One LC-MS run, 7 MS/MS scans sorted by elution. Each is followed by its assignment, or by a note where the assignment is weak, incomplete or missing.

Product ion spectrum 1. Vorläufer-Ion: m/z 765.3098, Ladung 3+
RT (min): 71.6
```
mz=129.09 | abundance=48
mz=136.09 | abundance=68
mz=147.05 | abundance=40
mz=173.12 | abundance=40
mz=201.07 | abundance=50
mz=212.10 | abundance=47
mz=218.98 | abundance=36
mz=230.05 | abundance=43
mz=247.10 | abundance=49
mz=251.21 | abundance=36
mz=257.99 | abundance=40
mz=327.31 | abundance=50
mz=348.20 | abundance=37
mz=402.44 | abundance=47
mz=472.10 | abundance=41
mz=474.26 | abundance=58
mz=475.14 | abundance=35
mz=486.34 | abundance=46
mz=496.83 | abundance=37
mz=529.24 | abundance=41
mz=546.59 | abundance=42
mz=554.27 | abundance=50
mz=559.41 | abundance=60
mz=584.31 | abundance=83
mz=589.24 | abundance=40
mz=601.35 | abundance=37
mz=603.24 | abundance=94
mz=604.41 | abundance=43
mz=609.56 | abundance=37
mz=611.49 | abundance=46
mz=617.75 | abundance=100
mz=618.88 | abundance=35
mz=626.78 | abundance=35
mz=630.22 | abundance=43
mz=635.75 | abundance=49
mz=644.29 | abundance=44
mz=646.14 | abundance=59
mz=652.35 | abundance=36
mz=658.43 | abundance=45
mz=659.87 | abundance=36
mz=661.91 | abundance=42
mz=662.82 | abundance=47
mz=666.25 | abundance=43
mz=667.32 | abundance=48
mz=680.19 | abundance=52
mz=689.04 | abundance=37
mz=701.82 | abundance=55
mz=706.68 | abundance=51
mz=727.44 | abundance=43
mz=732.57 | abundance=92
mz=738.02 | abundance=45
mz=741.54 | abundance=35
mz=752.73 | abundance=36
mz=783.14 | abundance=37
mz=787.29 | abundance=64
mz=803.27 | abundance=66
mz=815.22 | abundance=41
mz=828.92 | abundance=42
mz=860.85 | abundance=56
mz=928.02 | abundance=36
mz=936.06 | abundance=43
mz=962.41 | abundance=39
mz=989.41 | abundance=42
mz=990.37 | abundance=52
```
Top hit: MDTQM[Oxidation]TLS[Phospho]GDEGEAEEGGGRK
Confidence: low, 50%
Alternative assignments: MDTQM[Oxidation]T[Phospho]LSGDEGEAEEGGGRK (low, 45%)
The peaks do not settle the modification site.
Protein match: Na(+)/H(+) antiporter (NHA1, Q99271); Taxon: Saccharomyces cerevisiae
Explained peaks, taking the likeliest candidate:
  147.05 y1
  218.98 a2
  247.10 b2
  348.20 b3
  474.26 y5
  603.24 y6
  604.41 y6 isotope
  617.75 y12^2
  646.14 y13^2
  803.27 y8
  989.41 y10

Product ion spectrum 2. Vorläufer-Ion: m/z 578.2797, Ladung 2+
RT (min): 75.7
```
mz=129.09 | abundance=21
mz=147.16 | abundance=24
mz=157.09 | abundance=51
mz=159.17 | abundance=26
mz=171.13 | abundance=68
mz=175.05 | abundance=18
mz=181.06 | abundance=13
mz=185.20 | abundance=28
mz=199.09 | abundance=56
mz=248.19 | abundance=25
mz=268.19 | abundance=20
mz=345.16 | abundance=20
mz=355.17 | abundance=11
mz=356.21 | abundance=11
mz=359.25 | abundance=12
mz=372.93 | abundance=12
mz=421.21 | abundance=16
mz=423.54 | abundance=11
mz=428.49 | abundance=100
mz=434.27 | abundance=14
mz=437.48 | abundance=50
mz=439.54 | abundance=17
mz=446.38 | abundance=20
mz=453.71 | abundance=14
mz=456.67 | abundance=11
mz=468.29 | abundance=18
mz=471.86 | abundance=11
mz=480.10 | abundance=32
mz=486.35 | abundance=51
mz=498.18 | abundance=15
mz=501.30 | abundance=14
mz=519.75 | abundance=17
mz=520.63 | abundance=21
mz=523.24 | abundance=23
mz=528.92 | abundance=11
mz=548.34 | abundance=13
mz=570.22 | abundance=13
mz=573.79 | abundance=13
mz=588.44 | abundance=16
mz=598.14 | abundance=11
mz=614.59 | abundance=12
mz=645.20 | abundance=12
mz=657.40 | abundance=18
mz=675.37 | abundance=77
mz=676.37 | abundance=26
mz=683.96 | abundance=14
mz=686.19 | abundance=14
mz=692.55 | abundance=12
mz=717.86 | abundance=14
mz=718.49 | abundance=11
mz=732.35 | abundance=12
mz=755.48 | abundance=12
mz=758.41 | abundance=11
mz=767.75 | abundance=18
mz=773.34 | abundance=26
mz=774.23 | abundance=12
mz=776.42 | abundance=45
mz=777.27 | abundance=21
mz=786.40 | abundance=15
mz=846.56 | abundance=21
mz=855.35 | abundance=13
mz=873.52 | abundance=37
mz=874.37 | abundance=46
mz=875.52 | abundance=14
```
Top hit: ALPTSSSS[Phospho]LGR
Confidence: low, 50%
Alternative assignments: ALPTSSS[Phospho]SLGR (very low, 25%); ALPTSS[Phospho]SSLGR (very low, 15%)
The peaks do not settle the modification site.
Protein match: DNA replication licensing factor MCM4 (MCM4, P30665); Taxon: Saccharomyces cerevisiae
Explained peaks, taking the likeliest candidate:
  157.09 a2 or y1-H2O
  175.05 y1
  185.20 b2
  345.16 y3
  355.17 a4
  437.48 y9-H3PO4^2 or y8^2
  486.35 y9^2
  501.30 y5-H3PO4
  588.44 y6-H3PO4
  675.37 y7-H3PO4
  676.37 y7-H3PO4 isotope
  686.19 y6
  773.34 y7
  774.23 y7 isotope
  776.42 y8-H3PO4
  777.27 y8-H3PO4 isotope
  873.52 y9-H3PO4
  874.37 y8
  875.52 y8 isotope

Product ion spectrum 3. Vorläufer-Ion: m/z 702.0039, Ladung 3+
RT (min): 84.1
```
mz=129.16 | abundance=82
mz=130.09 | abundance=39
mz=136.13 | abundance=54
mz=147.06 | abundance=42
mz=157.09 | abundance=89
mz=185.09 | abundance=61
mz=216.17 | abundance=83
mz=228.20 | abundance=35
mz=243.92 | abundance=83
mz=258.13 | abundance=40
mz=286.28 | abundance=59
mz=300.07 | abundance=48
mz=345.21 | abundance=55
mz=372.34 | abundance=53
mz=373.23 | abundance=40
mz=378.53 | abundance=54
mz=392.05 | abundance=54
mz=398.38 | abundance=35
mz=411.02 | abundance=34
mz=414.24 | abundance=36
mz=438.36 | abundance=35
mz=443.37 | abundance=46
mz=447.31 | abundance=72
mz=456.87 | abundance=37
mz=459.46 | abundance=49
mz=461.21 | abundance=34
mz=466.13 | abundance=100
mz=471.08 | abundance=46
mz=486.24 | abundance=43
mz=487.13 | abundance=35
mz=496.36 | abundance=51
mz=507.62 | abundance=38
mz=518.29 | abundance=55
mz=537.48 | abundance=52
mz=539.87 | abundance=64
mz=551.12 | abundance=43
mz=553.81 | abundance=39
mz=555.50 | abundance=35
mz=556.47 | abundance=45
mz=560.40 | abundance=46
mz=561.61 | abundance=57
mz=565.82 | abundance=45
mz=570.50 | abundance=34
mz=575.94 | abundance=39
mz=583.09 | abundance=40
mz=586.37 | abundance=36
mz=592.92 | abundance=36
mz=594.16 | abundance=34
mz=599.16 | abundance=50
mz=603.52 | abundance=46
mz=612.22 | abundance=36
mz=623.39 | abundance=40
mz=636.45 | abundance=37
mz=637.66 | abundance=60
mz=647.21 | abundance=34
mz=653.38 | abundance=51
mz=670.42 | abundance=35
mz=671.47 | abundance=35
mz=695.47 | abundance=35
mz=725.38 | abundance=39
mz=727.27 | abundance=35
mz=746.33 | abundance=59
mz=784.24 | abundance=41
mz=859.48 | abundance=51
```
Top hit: no confident match

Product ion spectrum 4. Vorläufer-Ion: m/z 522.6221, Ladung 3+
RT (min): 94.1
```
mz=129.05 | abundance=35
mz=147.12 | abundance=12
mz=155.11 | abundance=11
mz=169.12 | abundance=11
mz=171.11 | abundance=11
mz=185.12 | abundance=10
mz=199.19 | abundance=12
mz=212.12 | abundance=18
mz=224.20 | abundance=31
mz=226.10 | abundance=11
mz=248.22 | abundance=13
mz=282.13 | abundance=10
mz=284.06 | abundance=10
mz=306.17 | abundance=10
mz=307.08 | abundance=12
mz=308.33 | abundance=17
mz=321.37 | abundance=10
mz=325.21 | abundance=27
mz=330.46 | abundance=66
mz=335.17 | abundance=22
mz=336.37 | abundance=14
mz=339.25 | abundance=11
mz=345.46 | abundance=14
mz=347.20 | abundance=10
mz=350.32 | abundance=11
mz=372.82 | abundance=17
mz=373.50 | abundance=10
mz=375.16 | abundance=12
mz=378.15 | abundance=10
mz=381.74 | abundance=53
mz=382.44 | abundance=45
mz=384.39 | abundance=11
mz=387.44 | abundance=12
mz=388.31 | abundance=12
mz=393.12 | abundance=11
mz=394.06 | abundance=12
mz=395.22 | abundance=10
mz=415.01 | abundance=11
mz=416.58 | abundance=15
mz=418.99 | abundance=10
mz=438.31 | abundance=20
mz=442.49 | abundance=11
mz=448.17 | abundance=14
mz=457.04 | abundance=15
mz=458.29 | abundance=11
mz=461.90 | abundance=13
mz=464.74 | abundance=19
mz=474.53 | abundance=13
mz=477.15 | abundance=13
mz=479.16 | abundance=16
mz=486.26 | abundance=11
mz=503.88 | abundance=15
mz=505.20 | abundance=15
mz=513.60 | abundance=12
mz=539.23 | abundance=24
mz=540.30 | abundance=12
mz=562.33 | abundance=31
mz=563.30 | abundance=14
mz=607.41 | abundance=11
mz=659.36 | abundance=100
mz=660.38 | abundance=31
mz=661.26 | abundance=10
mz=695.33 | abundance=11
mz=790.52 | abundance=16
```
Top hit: none found

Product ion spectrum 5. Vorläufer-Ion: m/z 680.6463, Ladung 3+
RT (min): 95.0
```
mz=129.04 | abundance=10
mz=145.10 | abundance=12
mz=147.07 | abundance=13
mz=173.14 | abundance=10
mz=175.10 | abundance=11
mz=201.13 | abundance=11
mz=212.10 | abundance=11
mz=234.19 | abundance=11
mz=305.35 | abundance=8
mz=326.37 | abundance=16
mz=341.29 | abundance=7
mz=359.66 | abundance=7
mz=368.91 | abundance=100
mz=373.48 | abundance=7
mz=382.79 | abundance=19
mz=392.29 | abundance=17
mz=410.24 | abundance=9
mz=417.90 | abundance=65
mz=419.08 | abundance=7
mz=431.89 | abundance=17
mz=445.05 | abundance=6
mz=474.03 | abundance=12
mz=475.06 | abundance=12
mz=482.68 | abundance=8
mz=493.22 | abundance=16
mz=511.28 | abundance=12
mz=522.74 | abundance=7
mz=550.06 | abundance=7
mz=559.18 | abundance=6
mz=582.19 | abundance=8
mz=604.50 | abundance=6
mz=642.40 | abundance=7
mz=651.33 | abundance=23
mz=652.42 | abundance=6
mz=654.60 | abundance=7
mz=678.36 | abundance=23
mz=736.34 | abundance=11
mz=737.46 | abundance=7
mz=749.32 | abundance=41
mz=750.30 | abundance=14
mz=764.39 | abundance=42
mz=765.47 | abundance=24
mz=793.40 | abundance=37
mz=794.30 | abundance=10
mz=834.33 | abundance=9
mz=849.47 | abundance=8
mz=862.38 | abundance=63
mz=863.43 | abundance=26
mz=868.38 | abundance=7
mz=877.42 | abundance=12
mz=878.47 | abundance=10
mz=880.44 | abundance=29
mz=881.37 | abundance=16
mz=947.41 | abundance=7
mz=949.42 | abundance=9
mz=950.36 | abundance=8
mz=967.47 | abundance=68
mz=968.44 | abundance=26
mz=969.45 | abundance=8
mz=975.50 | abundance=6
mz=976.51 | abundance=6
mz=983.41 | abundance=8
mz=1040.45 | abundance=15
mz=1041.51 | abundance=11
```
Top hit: unassigned

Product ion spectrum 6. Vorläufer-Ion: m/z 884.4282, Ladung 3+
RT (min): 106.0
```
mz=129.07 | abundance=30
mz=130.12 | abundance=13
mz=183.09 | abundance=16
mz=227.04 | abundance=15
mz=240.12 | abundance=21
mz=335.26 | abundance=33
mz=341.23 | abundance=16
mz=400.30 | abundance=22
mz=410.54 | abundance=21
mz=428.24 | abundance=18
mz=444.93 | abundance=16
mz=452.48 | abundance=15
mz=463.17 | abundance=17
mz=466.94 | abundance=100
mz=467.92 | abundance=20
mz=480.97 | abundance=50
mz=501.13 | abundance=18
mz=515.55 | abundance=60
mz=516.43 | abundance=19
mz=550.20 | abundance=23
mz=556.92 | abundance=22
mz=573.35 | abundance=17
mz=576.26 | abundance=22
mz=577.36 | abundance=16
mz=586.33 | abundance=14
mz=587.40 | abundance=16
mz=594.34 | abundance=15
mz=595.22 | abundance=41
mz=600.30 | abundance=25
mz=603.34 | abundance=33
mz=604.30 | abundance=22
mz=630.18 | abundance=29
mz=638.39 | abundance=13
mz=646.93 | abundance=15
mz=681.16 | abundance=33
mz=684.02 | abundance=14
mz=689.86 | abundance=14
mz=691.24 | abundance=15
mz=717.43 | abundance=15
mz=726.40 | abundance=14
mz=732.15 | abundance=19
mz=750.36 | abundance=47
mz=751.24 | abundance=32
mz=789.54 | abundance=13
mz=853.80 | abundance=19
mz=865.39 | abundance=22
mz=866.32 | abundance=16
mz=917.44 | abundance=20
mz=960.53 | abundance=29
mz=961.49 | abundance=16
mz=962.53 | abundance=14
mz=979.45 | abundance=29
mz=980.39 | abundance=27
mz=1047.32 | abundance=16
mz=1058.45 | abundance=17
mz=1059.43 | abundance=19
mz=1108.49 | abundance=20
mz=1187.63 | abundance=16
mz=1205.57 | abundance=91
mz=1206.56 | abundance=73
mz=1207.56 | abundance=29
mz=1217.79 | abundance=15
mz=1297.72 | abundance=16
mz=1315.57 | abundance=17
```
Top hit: LDHTTLS[Phospho]PISTSIPENSSDLQTSK
Confidence: fairly high, 90%
Modified residues: phosphorylation on S7; Elemental formula: C108H180N29O46P; Intensity explained: 40%; Cleavages seen: 12 of 23; Protein match: GTPase-activating protein SAC7 (SAC7, P17121); Taxon: Saccharomyces cerevisiae
Explained peaks:
  129.07 y1-H2O
  335.26 y3
  341.23 b6^2
  463.17 y4
  480.97 b9-H3PO4^2
  550.20 b5-H2O
  573.35 b10^2
  576.26 y5
  603.34 y11^2
  691.24 y6
  750.36 b7-H3PO4
  853.80 y16^2
  865.39 y8
  960.53 b9-H3PO4
  961.49 b9-H3PO4 isotope
  979.45 y9
  1058.45 b9
  1108.49 y10
  1205.57 y11
  1206.56 y11 isotope
  1315.57 b12-H2O

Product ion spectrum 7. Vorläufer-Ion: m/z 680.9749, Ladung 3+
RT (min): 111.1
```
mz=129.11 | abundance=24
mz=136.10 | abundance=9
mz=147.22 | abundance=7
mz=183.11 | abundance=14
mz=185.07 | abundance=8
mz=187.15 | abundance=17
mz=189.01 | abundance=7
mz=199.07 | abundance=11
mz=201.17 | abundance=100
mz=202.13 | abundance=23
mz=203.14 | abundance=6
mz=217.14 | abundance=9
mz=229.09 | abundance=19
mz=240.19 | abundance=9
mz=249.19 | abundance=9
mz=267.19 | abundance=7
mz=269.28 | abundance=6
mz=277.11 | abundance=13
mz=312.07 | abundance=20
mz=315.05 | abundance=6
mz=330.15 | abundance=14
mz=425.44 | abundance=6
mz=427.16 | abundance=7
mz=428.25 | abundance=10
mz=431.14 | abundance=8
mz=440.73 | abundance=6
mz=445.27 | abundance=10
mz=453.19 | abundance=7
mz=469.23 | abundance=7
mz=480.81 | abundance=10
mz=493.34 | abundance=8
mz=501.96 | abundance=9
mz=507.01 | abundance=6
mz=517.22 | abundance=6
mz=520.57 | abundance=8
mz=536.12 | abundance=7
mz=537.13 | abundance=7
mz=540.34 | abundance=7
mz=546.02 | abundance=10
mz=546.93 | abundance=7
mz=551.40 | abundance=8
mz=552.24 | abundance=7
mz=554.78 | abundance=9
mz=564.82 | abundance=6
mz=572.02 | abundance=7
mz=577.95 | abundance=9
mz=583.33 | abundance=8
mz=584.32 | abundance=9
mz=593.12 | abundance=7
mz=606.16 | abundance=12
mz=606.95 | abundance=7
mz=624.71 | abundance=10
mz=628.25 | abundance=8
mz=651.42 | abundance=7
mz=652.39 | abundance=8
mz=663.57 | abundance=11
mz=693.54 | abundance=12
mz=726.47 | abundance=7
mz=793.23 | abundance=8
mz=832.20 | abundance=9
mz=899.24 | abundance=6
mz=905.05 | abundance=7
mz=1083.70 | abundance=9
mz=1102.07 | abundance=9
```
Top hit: no confident match

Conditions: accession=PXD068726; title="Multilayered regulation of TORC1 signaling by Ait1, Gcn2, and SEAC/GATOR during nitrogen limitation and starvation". Origin (species): Saccharomyces cerevisiae. The digest was prepared with trypsin. Tandem mass spectra were obtained on Orbitrap Fusion Lumos. Fragments were measured at unit resolution, so match them within 0.5 m/z.